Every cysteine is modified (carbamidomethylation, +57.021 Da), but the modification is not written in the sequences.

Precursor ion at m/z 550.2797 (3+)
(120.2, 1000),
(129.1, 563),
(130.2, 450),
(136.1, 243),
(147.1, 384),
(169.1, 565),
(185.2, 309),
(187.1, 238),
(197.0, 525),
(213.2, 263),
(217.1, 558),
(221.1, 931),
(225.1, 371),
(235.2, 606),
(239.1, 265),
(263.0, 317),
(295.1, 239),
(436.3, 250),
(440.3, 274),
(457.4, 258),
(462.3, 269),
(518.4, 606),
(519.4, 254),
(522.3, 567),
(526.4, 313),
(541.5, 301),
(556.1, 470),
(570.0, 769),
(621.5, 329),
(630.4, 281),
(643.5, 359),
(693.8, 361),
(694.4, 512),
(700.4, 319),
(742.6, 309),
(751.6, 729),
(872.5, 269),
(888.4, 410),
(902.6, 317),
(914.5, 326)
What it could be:
1. FDTFSHQRPCLLK [almost certain, 99%]
Precursor mass error: -1.1 ppm
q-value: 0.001
Protein's organism: Homo sapiens
Precursor neutral mass: 1647.817 Da
Cleavage: one end was not made by the enzyme
Residues the ladder does not order: Q7-R8, P9-C10
Labelled peaks:
ion	m/z
y1 +K	147.1
y3 2+ +LL	187.1
y5 +PC	630.4
y7 +QR	914.5
y8 2+ +H	526.4
y9 2+ +S	570.0
y10 2+ +F	643.5
y11 2+ +T	693.8
y12 2+ +D	751.6
y1-H2O	129.1
a2	235.2
b2 or y6 3+	263.0
imm(F)	120.2

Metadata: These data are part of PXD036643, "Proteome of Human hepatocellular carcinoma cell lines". The sample was prepared from Homo sapiens. Sample conditions: run type: fraction series; strain: HCCLM3; material: cultured cells; health: hepatocellular carcinoma; medium: DMEM with 10% fetal bovine serum; extract: whole-cell lysate tryptic peptides, high-pH reversed-phase fractionated; fraction: 6. The digesting enzyme was trypsin. Data were collected with HCD fragmentation on Q Exactive HF. MS2 resolution: low (0.5 m/z tolerance).